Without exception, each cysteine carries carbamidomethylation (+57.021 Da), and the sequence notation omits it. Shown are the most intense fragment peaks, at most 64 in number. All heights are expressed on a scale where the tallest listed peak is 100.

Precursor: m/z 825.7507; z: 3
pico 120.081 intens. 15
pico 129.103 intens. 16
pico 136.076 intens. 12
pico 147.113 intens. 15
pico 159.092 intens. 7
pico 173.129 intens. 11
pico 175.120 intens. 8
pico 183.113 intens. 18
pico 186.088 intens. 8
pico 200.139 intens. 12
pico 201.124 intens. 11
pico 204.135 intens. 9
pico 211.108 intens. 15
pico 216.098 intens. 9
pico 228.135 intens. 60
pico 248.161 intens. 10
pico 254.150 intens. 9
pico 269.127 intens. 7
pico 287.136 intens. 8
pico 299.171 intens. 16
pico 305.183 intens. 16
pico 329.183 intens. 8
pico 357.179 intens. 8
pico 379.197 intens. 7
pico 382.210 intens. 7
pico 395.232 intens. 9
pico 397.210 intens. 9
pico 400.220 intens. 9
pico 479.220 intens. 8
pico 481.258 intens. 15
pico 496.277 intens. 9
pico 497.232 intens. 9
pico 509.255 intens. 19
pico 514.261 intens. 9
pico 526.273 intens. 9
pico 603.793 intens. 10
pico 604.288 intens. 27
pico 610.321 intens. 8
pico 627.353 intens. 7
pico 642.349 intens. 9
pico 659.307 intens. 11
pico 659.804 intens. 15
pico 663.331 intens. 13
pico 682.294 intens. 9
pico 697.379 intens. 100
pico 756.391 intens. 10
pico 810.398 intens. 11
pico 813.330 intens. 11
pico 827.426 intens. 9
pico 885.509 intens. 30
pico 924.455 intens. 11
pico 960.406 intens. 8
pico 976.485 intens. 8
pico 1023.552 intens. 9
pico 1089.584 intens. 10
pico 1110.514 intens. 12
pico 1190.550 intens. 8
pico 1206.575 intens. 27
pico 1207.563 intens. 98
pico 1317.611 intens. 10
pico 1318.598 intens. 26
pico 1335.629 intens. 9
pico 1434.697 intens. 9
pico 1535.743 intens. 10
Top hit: LNATNIELATVQPGQ(+0.98)NFHMFTK
How sure: 75%
Also possible: LNATNIELATVQPGQN(+0.98)FHMFTK (20%)
These differ only in where the modification sits.
Peaks accounted for, taking the likeliest candidate: imm. F = 120.081, y1-H2O = 129.103, y1 = 147.113, int TV-CO = 173.129, int TV-H2O = 183.113, int NA = 186.088, a2 = 200.139, int TV = 201.124, b2-NH3 = 211.108, int TN = 216.098, b2 = 228.135, y2 = 248.161, int NAT-H2O = 269.127, int NAT = 287.136, b3 = 299.171, int TNI = 329.183, int NIE = 357.179, b4-H2O = 382.210, y3 = 395.232, b4 = 400.220, b5-NH3 = 497.232, y4-NH3 = 509.255, b5 = 514.261, y4 = 526.273, y10 2+ = 604.288, b6-NH3 = 610.321, b6 = 627.353, y11-H2O 2+ = 659.307, y11-NH3 2+ = 659.804, y5 = 663.331, int PGQ(+0.98)NFH = 682.294, b7 = 756.391, y6 = 810.398, y7 = 924.455, b10-H2O = 1023.552, y9 = 1110.514, y10-NH3 = 1190.550, y10 = 1207.563, y11-H2O = 1317.611, y11-NH3 = 1318.598, y11 = 1335.629, y12 = 1434.697, y13 = 1535.743

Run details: The analysed material came from Homo sapiens. The sample: run type: fraction series; strain: HEK293; material: cells; dose: 250 µg peptide; fraction: 06. Proteolysis was carried out with trypsin. The data were collected using HCD fragmentation.